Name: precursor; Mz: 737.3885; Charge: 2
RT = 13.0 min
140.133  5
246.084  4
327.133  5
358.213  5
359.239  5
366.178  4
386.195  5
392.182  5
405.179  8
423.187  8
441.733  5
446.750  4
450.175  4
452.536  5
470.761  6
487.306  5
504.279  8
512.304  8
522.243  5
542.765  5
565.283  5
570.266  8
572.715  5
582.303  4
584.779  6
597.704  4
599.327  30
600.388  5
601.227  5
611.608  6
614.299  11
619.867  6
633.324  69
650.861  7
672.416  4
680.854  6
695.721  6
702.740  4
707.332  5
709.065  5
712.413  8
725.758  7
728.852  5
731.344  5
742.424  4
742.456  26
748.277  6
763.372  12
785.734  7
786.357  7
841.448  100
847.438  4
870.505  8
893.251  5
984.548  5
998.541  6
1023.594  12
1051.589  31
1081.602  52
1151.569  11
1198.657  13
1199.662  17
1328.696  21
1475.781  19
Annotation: {"423.187": "y3 +FEQ", "633.324": "y5 +PL", "599.327": "b5", "712.413": "b6 +L", "841.448": "b7 +E", "1051.589": "b9 +PL", "1198.657": "b10 +F", "405.179": "y3-H2O", "582.303": "b5-NH3", "1023.594": "a9", "358.213": "int PLF", "1199.662": "b10 isotope"}
Rank 1: TVRQNLEPLFEQ (fair)

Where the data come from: This sample is of Homo sapiens origin. Proteins were subjected to digestion with trypsin. Data were collected with CID fragmentation on timsTOF Pro.